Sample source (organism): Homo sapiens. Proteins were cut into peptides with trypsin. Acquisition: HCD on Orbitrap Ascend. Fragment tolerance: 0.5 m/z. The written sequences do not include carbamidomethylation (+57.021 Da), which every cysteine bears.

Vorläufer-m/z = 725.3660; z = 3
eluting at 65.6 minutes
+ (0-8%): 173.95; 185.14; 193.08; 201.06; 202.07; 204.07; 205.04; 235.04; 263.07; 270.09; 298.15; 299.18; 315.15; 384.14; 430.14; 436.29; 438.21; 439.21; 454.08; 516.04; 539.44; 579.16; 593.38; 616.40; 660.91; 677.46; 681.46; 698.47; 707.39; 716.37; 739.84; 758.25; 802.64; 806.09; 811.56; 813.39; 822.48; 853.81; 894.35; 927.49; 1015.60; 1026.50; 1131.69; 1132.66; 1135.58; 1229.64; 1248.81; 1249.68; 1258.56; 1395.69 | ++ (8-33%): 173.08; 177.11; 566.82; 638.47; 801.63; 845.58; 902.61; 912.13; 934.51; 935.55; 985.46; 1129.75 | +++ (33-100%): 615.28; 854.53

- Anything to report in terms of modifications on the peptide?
  Yes. On the peptide: a heavy SILAC label on R18.

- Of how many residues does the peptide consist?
  18 residues in total.

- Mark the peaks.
  185.14: y1, 539.44: y4, 638.47: y5, 801.63: y6, 902.61: y7, 1015.60: y8, 1129.75: y9, 698.47: y11²⁺, 806.09: y13²⁺, 854.53: y14²⁺, 912.13: y15²⁺, 985.46: y16²⁺, 845.58: y14-H2O²⁺, 802.64: y6 isotope

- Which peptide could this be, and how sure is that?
    GFFDPNTHENLTYVQLLR(+10), probability 99%